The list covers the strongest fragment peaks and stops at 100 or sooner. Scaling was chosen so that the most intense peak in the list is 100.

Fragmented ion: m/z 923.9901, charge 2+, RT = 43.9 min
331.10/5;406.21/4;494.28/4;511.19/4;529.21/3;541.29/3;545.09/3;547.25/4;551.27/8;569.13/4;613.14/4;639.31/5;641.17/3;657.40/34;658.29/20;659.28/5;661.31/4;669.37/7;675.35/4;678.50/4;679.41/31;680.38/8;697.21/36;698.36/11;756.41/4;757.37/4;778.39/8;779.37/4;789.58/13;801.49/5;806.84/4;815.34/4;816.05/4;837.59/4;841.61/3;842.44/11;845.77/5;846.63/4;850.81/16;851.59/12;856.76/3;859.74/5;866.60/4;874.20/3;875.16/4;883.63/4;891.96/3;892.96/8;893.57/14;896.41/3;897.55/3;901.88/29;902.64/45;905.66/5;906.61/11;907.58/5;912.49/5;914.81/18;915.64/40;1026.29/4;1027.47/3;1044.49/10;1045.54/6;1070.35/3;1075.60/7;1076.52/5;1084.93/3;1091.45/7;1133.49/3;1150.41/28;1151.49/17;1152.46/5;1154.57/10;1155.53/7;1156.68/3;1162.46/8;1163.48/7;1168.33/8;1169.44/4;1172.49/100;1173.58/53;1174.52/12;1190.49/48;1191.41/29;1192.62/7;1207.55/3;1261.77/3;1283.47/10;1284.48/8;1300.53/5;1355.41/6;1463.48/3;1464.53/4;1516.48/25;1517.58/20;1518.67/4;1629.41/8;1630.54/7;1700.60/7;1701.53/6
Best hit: NLVTEDVMRMLVDLAK
Match probability: 0.45
Precursor neutral mass: 1845.966 Da
Annotated peaks:
m/z 1172.49: b10-17
m/z 1173.58: b10-17 iso1
m/z 902.64: b8
m/z 914.81: precursor-18^2
m/z 789.58: y7
m/z 331.10: y3
m/z 529.21: a5

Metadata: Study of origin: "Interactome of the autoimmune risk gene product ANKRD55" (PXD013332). The sample analysed here came from Homo sapiens. Sample details: strain: HEK293; material: cells; genotype: overexpression of FLAG-ANKRD55 isoform 001; extract: total protein extract, FLAG immunoprecipitate; method: nanoLC-MS/MS, LTQ Orbitrap XL, DDA CID. The peptides result from digestion with trypsin. Ion dissociation was performed by CID. Fragment m/z values are accurate only to about 0.5.